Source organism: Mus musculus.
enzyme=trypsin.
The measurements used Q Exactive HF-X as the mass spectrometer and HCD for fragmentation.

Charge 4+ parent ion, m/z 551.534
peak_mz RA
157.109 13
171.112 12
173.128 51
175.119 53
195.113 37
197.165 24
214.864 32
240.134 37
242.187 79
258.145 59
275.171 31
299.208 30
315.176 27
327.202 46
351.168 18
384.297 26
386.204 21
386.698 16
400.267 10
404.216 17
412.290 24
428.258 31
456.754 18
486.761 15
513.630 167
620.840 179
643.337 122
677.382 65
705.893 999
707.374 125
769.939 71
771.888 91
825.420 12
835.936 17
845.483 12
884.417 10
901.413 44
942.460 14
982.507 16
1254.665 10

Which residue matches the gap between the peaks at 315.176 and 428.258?
The two peaks differ by 113.082; this matches leucine or isoleucine (L/I), residue mass 113.084.

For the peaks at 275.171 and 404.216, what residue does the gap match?
Gap of 129.045 observed, consistent with residue mass 129.043 for glutamate (E).

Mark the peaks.
ion	m/z
y(2)+ +QK	275.171
y(3)+ +E	404.216
b(3)+ +RTG	315.176
b(4)+ +I	428.258
b(8)++	486.761
b(11)++ +EAL	643.337
b(12)++ +Q	707.374
b(13)++ +E	771.888
b(14)++ +K	835.936
y(2)-NH3+	258.145
y(3)-H2O+	386.204
y(6)-H2O++	386.698
y(7)-NH3+	901.413
a(4)+	400.267

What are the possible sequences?
RTGIQEMREALQEKEEQK
Assignment confidence: 99%

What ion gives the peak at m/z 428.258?
Peak at m/z 428.258, assigned b(4)+: the first 4 residues (RTGI), charge 1+.